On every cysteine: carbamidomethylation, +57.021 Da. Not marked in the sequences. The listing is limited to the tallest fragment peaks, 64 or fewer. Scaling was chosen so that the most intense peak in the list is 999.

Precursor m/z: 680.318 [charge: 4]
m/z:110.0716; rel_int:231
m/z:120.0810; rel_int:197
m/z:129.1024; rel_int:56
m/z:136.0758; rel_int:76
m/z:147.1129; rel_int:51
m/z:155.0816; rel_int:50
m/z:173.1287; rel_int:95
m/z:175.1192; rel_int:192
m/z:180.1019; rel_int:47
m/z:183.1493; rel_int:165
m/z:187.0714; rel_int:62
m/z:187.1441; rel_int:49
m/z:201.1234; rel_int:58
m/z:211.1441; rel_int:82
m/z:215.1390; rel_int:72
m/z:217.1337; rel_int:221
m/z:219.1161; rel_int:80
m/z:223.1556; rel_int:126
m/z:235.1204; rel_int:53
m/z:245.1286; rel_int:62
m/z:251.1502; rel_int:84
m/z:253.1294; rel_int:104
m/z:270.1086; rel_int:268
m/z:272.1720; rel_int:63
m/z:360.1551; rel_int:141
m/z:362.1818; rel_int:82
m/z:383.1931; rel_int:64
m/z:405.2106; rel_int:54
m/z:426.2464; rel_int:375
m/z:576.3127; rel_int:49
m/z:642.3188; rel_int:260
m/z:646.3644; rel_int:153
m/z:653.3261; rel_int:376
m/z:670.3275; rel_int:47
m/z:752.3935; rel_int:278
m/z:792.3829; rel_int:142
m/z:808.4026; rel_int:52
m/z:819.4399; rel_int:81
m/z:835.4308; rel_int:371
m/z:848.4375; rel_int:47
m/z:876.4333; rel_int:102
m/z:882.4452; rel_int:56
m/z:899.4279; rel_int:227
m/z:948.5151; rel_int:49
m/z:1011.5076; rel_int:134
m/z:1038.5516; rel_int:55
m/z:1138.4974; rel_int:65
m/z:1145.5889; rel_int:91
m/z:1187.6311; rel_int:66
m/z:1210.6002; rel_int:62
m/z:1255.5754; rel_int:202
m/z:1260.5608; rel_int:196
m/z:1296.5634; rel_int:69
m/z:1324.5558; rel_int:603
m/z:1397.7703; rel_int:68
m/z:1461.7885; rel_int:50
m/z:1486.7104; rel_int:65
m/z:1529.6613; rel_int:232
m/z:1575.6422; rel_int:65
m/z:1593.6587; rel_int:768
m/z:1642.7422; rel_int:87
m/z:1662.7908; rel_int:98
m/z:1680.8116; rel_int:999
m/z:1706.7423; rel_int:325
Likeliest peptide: LRGEGEPHM[Oxidation]DGEPGDLIM[Oxidation]VFTTER (0.90)
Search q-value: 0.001
Ions assigned:
b15 1593.6587
b12 1324.5558
y5 653.3261
y7-CH4SO 835.4308
b16 1706.7423
y6 752.3935
int(PGD) 270.1086
b6 642.3188
b15-CH4SO 1529.6613
imm. H 110.0716
y7 899.4279
imm. F 120.0810
b12-CH4SO 1260.5608
y1 175.1192
b8 876.4333
b16-CH4SO 1642.7422
a12 1296.5634
b10 1138.4974
b15-H2O 1575.6422
int(PGDL) 383.1931
y3 405.2106
y8-CH4SO 948.5151
a8 848.4375

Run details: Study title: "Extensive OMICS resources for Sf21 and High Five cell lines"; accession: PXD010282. The study covers Spodoptera frugiperda and Trichoplusia ni. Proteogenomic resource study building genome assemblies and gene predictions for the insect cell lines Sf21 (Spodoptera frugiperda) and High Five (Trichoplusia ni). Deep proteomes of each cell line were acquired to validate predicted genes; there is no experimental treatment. Sample details: strain: Sf21; material: cells; extract: tryptic peptides, high pH reversed-phase prefractionated; method: MaxQuant Andromeda peak list, HCD FTMS. enzyme=trypsin. Note that fragments of known charge are reported as if singly charged.